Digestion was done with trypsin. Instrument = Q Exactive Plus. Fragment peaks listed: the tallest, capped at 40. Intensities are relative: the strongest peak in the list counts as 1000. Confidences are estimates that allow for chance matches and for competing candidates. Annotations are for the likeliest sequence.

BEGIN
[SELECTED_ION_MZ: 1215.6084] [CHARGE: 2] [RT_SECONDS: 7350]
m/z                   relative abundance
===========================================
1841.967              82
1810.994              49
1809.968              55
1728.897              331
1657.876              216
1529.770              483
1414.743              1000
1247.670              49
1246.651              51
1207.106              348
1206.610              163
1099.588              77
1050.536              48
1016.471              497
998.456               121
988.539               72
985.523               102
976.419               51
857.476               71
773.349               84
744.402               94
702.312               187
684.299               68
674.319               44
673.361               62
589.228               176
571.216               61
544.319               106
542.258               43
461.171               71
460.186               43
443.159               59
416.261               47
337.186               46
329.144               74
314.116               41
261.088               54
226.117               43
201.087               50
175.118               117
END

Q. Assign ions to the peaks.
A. 175.118 -> y1 | 416.261 -> y3 | 544.319 -> y4 | 673.361 -> y5 | 744.402 -> y6 | 857.476 -> y7 | 1099.588 -> y9 | 1246.651 -> y10 | 1414.743 -> y12 | 1529.770 -> y13 | 1657.876 -> y14 | 1728.897 -> y15 | 1841.967 -> y16 | 261.088 -> b2 | 461.171 -> b4 | 589.228 -> b5 | 702.312 -> b6 | 773.349 -> b7 | 1016.471 -> b9 | 314.116 -> b3-H2O | 443.159 -> b4-H2O | 571.216 -> b5-H2O | 684.299 -> b6-H2O | 998.456 -> b9-H2O | 674.319 -> a6 | 1206.610 -> precursor-H2O^2+ | 1207.106 -> precursor-NH3^2+ | 201.087 -> int AE | 329.144 -> int AEQ | 460.186 -> int MAEQ

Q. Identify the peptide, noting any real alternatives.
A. EMAEQIAKDPAFNQLAEQLQR (firm, 99%)

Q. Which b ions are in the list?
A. b2, b4, b5, b6, b7 and b9.